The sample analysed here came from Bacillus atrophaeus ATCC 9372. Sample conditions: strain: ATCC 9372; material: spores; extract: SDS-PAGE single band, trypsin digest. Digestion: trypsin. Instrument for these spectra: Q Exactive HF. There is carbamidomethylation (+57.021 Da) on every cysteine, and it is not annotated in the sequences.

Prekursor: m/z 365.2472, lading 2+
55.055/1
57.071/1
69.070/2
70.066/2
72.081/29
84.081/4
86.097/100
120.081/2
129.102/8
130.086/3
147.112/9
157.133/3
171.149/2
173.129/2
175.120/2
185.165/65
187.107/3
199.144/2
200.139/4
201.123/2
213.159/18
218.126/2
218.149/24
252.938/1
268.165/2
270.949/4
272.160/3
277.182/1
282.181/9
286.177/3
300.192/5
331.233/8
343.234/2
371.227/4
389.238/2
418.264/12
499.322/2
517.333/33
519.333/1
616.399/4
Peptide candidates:
1. LVVSIAK	99%
Modifications: none | Calculated mass: 728.4796 Da | Cleavages seen: 6 of 6 | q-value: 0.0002 | Protein match: RNA polymerase sigma factor SigA (sigA, A0ABM5LZD1) | Residues: 147-153
Assignments: 147.11: y1+ | 218.15: y2+ | 331.23: y3+ | 418.26: y4+ | 517.33: y5+ | 616.40: y6+ | 213.16: b2+ | 129.10: y1-H2O+ | 130.09: y1-NH3+ | 200.14: y2-H2O+ | 201.12: y2-NH3+ | 499.32: y5-H2O+ | 300.19: y6-NH3++ | 185.17: a2+ | 171.15: int VV-CO | 187.11: int VS | 199.14: int VV | 268.17: int VVS-H2O | 272.16: int SIA | 286.18: int VVS | 371.23: int VSIA | 72.08: V immonium | 84.08: K-NH3 immonium | 86.10: L/I immonium